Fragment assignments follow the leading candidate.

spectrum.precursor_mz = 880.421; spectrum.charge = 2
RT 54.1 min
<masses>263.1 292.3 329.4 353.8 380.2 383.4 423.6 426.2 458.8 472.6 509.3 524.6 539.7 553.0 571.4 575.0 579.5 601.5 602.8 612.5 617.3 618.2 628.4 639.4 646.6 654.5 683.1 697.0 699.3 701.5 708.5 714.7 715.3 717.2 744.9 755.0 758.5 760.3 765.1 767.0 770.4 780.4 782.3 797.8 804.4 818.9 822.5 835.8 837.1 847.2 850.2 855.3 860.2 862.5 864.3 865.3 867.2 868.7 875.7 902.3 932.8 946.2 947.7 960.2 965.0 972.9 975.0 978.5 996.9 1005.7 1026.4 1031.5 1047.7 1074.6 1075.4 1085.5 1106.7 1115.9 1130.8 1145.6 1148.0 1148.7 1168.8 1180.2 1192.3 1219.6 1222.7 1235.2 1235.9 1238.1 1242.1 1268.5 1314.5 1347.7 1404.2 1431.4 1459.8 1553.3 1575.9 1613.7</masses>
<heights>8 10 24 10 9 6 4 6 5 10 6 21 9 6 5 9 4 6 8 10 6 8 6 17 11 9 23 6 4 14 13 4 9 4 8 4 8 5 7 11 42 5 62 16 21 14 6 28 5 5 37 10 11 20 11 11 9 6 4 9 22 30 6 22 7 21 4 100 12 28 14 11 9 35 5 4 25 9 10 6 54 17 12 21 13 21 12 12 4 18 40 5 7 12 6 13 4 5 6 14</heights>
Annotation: 329.4 (y(2)+), 612.5 (y(5)+), 782.3 (y(7)+), 639.4 (b(5)+), 978.5 (b(8)+), 1148.7 (b(10)+)
ID: M[Oxidation]ESC[Carbamidomethyl]DLLIVASPVYF
Chance of being right: 99%
Modified residues: oxidation on M1 and carbamidomethylation on C4
Molecular formula: C79H122N16O25S2
Calculated mass: 1758.8208 Da
Bonds covered: 4 of 14
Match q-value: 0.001
Order not fixed by the main ion series: M1-D5, V9-A10, S11-V13, Y14-F15

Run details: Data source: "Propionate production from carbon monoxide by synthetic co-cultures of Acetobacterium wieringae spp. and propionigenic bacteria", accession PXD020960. Species listed for the study: Acetobacterium wieringae and Anaerotignum neopropionicum DSM 3847. Sample conditions: strain: Acetobacterium wieringae strain JM + Anaerotignum neopropionicum DSM 3847; material: cell pellet; treatment: carbon monoxide with 20 mM acetate; medium: basal medium with 1 mM formate, 0.1 g/L yeast extract, 20 mM acetate, CO/N2/CO2 (50:30:20) headspace; time: day 15; extract: SDS lysate, in-gel trypsin digest; fraction: gel slice 3. Proteolysis: trypsin. These are CID spectra acquired on LTQ Orbitrap. Expect fragment mass errors of up to 0.5 m/z.